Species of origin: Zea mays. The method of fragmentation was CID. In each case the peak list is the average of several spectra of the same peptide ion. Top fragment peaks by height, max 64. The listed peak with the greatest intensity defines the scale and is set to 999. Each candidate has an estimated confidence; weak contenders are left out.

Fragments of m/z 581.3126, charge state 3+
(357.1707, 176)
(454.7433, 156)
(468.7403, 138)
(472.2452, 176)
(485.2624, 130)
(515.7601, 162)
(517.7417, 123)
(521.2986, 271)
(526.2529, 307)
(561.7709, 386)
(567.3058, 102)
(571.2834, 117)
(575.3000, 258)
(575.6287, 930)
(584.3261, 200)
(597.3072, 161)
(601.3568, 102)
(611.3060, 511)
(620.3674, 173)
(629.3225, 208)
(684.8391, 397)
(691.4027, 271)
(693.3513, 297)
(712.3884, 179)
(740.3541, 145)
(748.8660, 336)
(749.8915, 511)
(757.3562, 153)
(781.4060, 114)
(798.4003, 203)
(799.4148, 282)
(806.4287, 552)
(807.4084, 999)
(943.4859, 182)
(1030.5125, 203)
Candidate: KDLQVQSHDAVFQVK (99%)
Formula: C77H124N22O24; Order not shown by the fragments: none
Marked peaks:
ion	m/z
y(4)	521.2986
y(5)	620.3674
y(6)	691.4027
y(7)	806.4287
y(8)	943.4859
y(8)^2+	472.2452
y(9)	1030.5125
y(9)^2+	515.7601
y(11)^2+	629.3225
y(12)^2+	693.3513
y(13)^2+	749.8915
y(14)^2+	807.4084
b(4)	485.2624
b(5)	584.3261
b(6)	712.3884
b(7)	799.4148
b(8)^2+	468.7403
b(9)^2+	526.2529
b(10)^2+	561.7709
b(11)^2+	611.3060
b(12)^2+	684.8391
b(13)^2+	748.8660
b(14)^2+	798.4003
b(5)-NH3	567.3058
b(7)-H2O	781.4060
b(9)-NH3^2+	517.7417
b(13)-NH3^2+	740.3541
precursor-H2O^3+	575.3000
precursor-NH3^3+	575.6287
internal DLQ	357.1707